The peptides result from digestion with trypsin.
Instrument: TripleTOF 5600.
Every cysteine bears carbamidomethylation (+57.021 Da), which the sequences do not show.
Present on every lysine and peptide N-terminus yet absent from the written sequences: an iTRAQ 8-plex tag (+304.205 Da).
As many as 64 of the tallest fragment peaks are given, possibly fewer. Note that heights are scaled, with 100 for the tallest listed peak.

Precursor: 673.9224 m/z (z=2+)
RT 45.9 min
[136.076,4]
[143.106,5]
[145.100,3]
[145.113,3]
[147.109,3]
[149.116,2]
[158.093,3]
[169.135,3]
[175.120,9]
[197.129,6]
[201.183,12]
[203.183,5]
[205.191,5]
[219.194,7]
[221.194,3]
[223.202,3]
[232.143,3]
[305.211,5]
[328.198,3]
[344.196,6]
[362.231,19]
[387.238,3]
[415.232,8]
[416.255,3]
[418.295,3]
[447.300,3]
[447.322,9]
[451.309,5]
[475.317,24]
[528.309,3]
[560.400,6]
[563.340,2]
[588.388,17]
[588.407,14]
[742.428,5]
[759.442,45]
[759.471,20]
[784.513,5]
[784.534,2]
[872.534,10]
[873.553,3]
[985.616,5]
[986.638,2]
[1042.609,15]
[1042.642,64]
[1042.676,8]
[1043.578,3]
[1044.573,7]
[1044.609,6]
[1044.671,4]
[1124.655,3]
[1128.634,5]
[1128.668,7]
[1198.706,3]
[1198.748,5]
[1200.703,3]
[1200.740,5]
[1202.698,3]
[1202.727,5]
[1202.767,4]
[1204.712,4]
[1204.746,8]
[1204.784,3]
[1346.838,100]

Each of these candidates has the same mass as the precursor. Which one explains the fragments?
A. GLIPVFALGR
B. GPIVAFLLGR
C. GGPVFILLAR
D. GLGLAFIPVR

A
The b and y ions that match come to 11 for A, 4 for B, 3 for C and 5 for D.

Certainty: 0.99
Explained peaks: 158.093: y1-17 | 175.120: y1 | 232.143: y2 | 305.211: tag ion | 328.198: y3-17 | 344.196: PVF internal | 362.231: b1 | 415.232: PVFA internal | 416.255: y4 | 447.322: a2 | 475.317: b2 | 560.400: a3 | 563.340: y5 | 588.407: b3 | 742.428: y7-17 | 759.442: y7 | 784.534: b5 | 872.534: y8 | 985.616: y9 | 1346.838: precursor